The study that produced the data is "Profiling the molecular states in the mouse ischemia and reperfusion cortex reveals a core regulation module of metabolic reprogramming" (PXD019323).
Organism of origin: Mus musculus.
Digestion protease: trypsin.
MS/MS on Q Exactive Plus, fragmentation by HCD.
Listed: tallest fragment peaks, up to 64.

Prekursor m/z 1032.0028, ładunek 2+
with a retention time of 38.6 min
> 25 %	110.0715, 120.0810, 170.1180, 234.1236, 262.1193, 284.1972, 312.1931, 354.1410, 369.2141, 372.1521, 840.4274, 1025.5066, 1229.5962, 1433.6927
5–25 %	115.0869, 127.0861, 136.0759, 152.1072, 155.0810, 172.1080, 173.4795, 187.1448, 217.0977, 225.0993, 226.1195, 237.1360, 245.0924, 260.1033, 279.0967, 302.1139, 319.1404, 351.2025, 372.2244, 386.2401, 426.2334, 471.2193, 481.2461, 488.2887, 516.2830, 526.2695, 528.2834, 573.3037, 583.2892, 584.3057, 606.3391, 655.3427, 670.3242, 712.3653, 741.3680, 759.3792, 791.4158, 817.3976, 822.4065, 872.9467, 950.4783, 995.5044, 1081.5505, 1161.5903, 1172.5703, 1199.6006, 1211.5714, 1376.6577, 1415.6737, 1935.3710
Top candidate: NFGPK(hib)GFGFGQGAGALVHSE
Conf.: fairly confident
Alternative assignments: n/a
Modifications: hydroxyisobutyrylation on K5; Elemental formula: C94H135N25O28; Error: +0.1 ppm; Bond coverage: 13 of 19; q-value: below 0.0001; Protein match: Cysteine and glycine-rich protein 1 (Csrp1, P97315); Position in protein: 174-193; Protein's organism: Mus musculus; Order not fixed by the main ion series: N1-F2, P4-K5, G10-Q11, G12-A13, H18-E20
Peak identities: 110.0715 Imm-H; 120.0810 Imm-F; 127.0861 internal GP-CO; 155.0810 internal GP; 225.0993 internal HS; 234.1236 a2; 237.1360 internal VH; 245.0924 b2-NH3; 262.1193 b2; 284.1972 internal ALV; 302.1139 b3-NH3; 312.1931 internal PK(hib); 319.1404 b3; 354.1410 y3-H2O; 369.2141 internal GPK(hib); 372.1521 y3; 426.2334 internal GPK(hib)G; 471.2193 y4; 516.2830 internal FGPK(hib); 573.3037 internal PK(hib)GFG; 584.3057 y5; 655.3427 y6; 670.3242 b6-NH3; 712.3653 y7; 817.3976 b7-NH3; 822.4065 y9-H2O; 840.4274 y9; 872.9467 y17^2; 950.4783 y10-H2O; 1025.5066 y11; 1172.5703 y12; 1211.5714 y13-H2O; 1229.5962 y13; 1376.6577 y14; 1415.6737 y15-H2O; 1433.6927 y15